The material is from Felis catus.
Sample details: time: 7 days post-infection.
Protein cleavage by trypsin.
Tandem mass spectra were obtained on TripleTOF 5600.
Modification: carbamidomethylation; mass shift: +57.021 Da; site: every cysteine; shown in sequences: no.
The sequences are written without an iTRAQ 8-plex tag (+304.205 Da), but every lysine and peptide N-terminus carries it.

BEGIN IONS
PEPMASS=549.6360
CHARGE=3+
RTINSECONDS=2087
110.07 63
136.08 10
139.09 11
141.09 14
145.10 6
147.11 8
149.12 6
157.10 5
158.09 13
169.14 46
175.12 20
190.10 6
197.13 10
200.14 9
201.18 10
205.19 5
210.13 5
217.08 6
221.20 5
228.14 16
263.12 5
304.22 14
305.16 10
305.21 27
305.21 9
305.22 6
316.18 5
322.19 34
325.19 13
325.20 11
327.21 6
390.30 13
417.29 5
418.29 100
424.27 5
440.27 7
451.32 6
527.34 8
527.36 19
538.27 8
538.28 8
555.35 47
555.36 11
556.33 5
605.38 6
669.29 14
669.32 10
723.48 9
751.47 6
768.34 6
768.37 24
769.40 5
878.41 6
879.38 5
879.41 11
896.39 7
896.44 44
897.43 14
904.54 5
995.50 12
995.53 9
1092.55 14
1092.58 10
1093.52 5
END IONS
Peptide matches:
  IHPVQVMSEFR (very strong)
Modified residues: only the fixed ones | Precursor error: -3.4 ppm | Cleavages seen: 9 of 10 | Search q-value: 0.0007 | Species: Felis catus | Precursor neutral mass: 1645.886 Da | Residues whose order the peaks leave open: S8-E9
Assigned peaks:
- 110.07: H immonium
- 158.09: y1-NH3
- 169.14: PV-CO internal
- 175.12: y1
- 197.13: PV internal
- 200.14: VQ-CO internal
- 217.08: SE internal
- 228.14: VQ internal
- 305.16: y2-NH3
- 305.21: whole tag
- 322.19: y2
- 325.19: PVQ internal
- 390.30: a1
- 418.29: b1
- 440.27: b5^2+
- 527.36: a2
- 538.27: y4
- 555.36: b2
- 669.29: y5
- 723.48: a4
- 751.47: b4
- 768.37: y6
- 878.41: y7-H2O
- 879.41: y7-NH3
- 896.44: y7
- 995.50: y8
- 1092.55: y9